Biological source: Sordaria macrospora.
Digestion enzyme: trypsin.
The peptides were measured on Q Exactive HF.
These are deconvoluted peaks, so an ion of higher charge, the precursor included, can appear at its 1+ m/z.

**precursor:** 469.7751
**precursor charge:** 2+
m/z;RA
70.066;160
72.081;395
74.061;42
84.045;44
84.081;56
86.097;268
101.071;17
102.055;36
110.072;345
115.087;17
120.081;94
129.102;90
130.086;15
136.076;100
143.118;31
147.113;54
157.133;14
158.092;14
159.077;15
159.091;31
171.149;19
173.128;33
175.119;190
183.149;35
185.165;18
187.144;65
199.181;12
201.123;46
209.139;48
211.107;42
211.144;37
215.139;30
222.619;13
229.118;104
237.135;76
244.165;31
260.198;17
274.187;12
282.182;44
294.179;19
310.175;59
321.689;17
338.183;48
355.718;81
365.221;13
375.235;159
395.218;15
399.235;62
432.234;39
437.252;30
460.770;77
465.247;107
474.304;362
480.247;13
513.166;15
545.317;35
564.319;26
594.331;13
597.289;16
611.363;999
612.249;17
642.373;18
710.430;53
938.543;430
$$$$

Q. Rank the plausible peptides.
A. [+27.9949]-ISVHVTVR
Probability: 85%
Lower-ranked matches: none in contention

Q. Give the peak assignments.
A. 72.081 is immonium V | 74.061 is immonium T | 86.097 is immonium L/I | 110.072 is immonium H | 158.092 is y1-NH3 | 175.119 is y1 | 201.123 is a2 | 209.139 is internal VH-CO | 211.107 is b2-H2O | 229.118 is b2 | 237.135 is internal VH | 274.187 is y2 | 310.175 is b3-H2O | 338.183 is internal HVT | 355.718 is y6++ | 375.235 is y3 | 399.235 is y7++ | 437.252 is a4 | 460.770 is precursor-H2O++ | 465.247 is b4 | 474.304 is y4 | 564.319 is b5 | 594.331 is y5-NH3 | 611.363 is y5 | 710.430 is y6 | 938.543 is precursor

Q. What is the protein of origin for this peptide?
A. 60S ribosomal protein L11 (SMACR_05964, A0A8S8ZY52), residues 67 to 74.

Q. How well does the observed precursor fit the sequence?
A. The computed m/z is 469.7745; the error is therefore +1.2 ppm.